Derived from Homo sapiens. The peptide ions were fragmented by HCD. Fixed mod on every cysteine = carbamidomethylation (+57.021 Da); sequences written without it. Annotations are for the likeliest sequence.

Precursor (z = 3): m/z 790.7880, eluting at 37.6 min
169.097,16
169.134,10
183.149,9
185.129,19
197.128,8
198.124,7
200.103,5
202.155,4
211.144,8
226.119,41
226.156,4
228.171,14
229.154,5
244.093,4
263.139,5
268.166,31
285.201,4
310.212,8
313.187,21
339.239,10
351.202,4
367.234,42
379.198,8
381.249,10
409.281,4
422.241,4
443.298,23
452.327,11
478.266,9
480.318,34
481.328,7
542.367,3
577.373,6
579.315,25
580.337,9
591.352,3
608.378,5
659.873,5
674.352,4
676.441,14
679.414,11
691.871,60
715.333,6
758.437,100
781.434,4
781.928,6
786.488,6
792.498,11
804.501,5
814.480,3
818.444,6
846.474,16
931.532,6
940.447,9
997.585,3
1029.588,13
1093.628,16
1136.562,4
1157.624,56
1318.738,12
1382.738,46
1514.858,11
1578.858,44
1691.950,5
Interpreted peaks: 443.298 (y4) | 542.367 (y5) | 818.444 (y7) | 931.532 (y8) | 1157.624 (y10) | 579.315 (y10++) | 1382.738 (y12) | 691.871 (y12++) | 1578.858 (y14) | 1691.950 (y15) | 846.474 (y15++) | 1029.588 (y19++) | 185.129 (b2) | 313.187 (b3) | 679.414 (b7) | 792.498 (b8) | 1093.628 (y10-CH4SO) | 1318.738 (y12-CH4SO) | 659.873 (y12-CH4SO++) | 1514.858 (y14-CH4SO) | 814.480 (y15-CH4SO++) | 997.585 (y19-CH4SO++) | 169.097 (int PA) | 169.134 (int PV-CO) | 183.149 (int LP-CO) | 197.128 (int PV) | 198.124 (int QP-CO) | 200.103 (int AQ) | 211.144 (int LP) | 226.119 (int QP) | 226.156 (int PK) | 268.166 (int PAV) | 310.212 (int VLP) | 367.234 (int PAVV) | 409.281 (int VVLP) | 422.241 (int PVPQ) | 480.318 (int PAVVL) | 577.373 (int PAVVLP) | 715.333 (int PEIM(ox)EV)
Top candidate: LAQPAVVLPVPQPEIM(ox)EVPKAK 0.99
Mods: oxidation on M16 | Theoretical neutral mass: 2369.3392 Da | Mass error: +1.2 ppm | Share of listed intensity explained: 71% | Cleavages seen: 10 of 21 | Protein match: Beta-casein (CSN2, P05814) | Taxon: Homo sapiens | Observed mass: 2369.342 Da